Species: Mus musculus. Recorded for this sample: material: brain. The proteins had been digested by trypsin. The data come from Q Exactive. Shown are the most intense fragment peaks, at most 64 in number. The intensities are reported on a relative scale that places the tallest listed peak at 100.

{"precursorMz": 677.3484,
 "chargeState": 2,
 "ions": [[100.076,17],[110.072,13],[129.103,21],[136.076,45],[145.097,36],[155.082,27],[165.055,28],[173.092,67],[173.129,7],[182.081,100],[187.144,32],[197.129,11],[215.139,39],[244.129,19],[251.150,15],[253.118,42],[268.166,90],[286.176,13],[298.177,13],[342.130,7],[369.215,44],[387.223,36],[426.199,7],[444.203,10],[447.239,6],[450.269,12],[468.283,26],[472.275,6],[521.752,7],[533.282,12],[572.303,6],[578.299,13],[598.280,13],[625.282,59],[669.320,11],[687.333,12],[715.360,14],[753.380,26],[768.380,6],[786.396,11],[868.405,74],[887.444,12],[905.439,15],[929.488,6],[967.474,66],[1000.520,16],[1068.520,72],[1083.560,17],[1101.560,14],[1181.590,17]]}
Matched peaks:
182.08  y1
253.12  y2
625.28  y6
753.38  y7
868.41  y8
967.47  y9
1068.52  y10
173.09  b2
286.18  b3
387.22  b4
155.08  b2-H2O
268.17  b3-H2O
369.22  b4-H2O
468.28  b5-H2O
1083.56  b11-H2O
578.30  b12-NH3++
145.10  a2
187.14  int(TL-CO)
197.13  int(TL-H2O)
215.14  int(TL)
244.13  int(DK)
136.08  imm(Y)
Peptide matches:
1. ATLTVDKPSSTAY (prob. 0.99)
Mods: none | Chemical formula: C59H96N14O22 | Theoretical neutral mass: 1352.6824 Da | Precursor mass error: -0.1 ppm | Explained intensity: 74% | Cleavages seen: 8 of 12 | Observed mass: 1352.682 Da